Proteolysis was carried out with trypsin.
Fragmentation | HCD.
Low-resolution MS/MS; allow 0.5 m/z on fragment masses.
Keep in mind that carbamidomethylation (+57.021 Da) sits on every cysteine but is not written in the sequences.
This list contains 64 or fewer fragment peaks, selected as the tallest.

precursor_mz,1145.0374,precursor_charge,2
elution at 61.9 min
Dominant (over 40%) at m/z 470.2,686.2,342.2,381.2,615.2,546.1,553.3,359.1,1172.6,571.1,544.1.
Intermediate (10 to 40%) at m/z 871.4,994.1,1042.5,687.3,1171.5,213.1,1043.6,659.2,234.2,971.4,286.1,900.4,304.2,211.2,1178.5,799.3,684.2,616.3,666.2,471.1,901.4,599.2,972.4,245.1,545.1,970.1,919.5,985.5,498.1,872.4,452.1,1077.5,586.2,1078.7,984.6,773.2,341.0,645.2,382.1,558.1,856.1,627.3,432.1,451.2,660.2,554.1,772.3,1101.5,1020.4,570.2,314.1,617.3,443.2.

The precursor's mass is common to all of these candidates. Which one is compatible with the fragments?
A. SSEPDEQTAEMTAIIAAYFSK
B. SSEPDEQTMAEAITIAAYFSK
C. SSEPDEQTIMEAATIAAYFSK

Answer: C (SSEPDEQTIMEAATIAAYFSK). Matched b and y ions stand at 10 for A, 11 for B and 15 for C.

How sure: secure
Peak assignments:
- 234.2: y2+
- 381.2: y3+
- 544.1: y4+
- 615.2: y5+
- 686.2: y6+
- 799.3: y7+
- 900.4: y8+
- 971.4: y9+
- 1042.5: y10+
- 1171.5: y11+
- 586.2: y11++
- 304.2: b3+
- 645.2: b6+
- 773.2: b7+
- 286.1: b3-H2O+
- 498.1: b5-H2O+
- 627.3: b6-H2O+
- 856.1: b8-H2O+
- 1101.5: y20++ or b10-NH3+
- 382.1: y3+ isotope
- 687.3: y6+ isotope
- 972.4: y9+ isotope